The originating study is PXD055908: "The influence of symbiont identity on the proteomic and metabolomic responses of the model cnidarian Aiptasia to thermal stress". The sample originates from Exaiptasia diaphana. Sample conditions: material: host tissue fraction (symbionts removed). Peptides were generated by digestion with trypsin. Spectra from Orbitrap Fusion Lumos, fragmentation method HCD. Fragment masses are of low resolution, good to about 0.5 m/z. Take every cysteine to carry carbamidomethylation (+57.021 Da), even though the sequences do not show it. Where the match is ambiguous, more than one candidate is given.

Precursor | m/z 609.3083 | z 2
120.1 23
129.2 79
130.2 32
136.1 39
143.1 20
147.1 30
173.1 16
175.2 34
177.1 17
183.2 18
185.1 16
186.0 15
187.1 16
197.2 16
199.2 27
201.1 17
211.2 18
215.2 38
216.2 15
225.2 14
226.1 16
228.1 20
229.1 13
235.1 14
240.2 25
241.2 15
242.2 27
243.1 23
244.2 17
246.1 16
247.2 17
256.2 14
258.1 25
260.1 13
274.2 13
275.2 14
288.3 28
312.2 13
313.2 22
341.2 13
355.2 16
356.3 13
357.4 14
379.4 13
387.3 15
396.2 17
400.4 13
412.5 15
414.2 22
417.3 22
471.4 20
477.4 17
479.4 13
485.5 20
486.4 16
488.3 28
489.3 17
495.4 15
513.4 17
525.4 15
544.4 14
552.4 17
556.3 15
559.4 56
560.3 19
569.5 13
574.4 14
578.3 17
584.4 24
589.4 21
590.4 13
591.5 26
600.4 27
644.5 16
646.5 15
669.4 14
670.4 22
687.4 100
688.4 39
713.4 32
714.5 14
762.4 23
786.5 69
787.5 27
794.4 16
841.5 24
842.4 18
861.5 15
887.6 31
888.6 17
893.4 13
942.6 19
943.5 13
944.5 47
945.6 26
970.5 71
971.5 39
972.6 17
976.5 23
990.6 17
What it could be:
1. DGTGTVQAAELR, firm
Formula: C49H84N16O20
Theoretical neutral mass: 1216.6048 Da
Organism: Exaiptasia diaphana
Annotated peaks:
y6: 687.4
y7: 786.5
y5: 559.4
y9: 944.5
y6 isotope: 688.4
y1: 175.2
y8: 887.6
y2: 288.3
y4: 488.3
y7 isotope: 787.5
p-H2O++: 600.4
y9 isotope: 945.6
y3: 417.3
b5-H2O: 414.2
b4-H2O: 313.2
y6-NH3: 670.4
y5 isotope: 560.3
y8 isotope: 888.6
b2: 173.1
a3: 246.1
b3-H2O: 256.2
y6-H2O: 669.4
b3: 274.2